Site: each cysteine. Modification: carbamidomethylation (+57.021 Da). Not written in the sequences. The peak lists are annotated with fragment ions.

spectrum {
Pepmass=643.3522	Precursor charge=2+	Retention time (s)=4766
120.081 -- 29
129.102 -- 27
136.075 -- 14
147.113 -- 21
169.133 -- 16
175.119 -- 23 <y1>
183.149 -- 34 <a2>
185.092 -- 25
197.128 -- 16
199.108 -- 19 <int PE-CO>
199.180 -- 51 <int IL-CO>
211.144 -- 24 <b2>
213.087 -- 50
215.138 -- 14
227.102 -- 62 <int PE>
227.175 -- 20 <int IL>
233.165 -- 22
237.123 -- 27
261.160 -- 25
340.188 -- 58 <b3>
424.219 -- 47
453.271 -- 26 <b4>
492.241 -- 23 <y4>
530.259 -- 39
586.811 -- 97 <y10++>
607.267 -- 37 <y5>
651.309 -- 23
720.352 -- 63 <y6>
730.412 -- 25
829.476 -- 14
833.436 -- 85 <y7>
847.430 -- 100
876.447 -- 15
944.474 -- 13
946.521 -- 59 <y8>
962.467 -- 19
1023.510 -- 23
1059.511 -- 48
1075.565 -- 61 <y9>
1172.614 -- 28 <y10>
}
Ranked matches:
1) IPEILLDTTDR (0.99)
Mods: none
Chemical formula: C56H96N14O20
Explained intensity: 54%
Backbone bonds with an ion: 8 of 10
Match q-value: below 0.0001
Precursor neutral mass: 1284.690 Da
Order not shown by the fragments: T8-D10

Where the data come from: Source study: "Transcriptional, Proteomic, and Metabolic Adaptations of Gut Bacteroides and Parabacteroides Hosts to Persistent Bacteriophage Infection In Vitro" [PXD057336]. Peptides were generated by digestion with trypsin. MS instrument: Orbitrap Exploris 480 | fragmentation: HCD.